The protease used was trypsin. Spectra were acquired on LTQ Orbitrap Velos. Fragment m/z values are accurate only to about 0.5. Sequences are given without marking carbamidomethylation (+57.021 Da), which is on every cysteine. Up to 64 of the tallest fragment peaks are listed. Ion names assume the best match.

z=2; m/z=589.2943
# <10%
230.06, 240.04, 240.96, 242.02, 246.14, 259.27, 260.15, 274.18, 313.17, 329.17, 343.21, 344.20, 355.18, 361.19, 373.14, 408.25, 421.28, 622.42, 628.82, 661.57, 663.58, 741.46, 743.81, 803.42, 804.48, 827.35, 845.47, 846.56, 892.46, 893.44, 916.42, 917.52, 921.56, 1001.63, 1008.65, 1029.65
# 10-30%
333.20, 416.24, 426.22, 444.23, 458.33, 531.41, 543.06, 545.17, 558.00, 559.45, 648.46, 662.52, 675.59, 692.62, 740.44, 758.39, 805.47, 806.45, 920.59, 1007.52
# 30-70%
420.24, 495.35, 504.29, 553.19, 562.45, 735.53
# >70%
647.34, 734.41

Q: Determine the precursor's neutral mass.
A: It comes to 1176.574 Da, via (m/z − 1.00728) × 2.

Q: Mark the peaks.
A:
m/z 246.14: y2 +AR
m/z 333.20: y3 +S
m/z 420.24: y4 +S
m/z 647.34: y7 +GGL
m/z 734.41: y8 +S
m/z 805.47: y9 +A
m/z 920.59: y10 +D
m/z 1007.52: y11 +S
m/z 504.29: y11^2
m/z 373.14: b4
m/z 444.23: b5 +A
m/z 531.41: b6 +S
m/z 758.39: b9 +GGL
m/z 845.47: b10 +S
m/z 495.35: y11-18^2
m/z 240.04: b3-18
m/z 355.18: b4-18
m/z 426.22: b5-18
m/z 740.44: b9-18
m/z 827.35: b10-18
m/z 416.24: a5
m/z 421.28: y4 13C
m/z 648.46: y7 13C
m/z 735.53: y8 13C
m/z 741.46: b9-18 13C
m/z 806.45: y9 13C
m/z 921.56: y10 13C
m/z 1008.65: y11 13C

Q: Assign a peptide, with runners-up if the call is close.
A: {"GLSDASGGLSSAR": "99%"}

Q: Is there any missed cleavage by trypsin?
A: Count: 0.

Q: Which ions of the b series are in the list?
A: b4, b5, b6, b9 and b10.

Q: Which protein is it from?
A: KH domain-containing protein HEN4 (HEN4, F4KDN0), residues 747 to 759; number of other genes with the same peptide: 5.